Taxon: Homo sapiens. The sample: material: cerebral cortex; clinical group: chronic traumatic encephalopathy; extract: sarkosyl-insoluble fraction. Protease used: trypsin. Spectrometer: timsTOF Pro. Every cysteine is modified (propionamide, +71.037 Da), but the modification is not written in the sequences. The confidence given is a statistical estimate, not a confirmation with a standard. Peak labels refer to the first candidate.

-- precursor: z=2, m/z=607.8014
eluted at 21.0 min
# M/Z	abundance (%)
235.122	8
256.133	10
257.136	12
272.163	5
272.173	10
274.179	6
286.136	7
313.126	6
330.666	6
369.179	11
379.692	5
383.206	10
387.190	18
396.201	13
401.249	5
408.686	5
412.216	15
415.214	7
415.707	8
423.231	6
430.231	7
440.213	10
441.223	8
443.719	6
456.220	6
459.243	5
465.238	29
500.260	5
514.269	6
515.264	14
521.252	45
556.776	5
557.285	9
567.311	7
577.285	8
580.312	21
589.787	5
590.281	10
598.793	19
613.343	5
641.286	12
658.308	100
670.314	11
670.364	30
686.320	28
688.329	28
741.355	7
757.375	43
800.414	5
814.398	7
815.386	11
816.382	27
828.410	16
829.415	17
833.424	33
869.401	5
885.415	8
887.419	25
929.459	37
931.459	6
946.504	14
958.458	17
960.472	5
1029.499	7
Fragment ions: 658.308 y5, 521.252 y4, 757.375 y6, 929.459 y8, 465.238 y8++, 598.793 parent-H2O++, 387.190 b4, 829.415 y7 M+1, 828.410 y7, 641.286 y5-NH3, 369.179 b4-H2O, 440.213 b5-H2O, 557.285 b6, 286.136 b3
Sequence: DGLTAVHCATR 99%
Modified residues: only the fixed ones; Theoretical neutral mass: 1213.5874 Da; Bonds covered: 5 of 10; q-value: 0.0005; Taxon: Homo sapiens; Neutral mass: 1213.588 Da; Order not fixed by the main ion series: D1-L3, C8-R11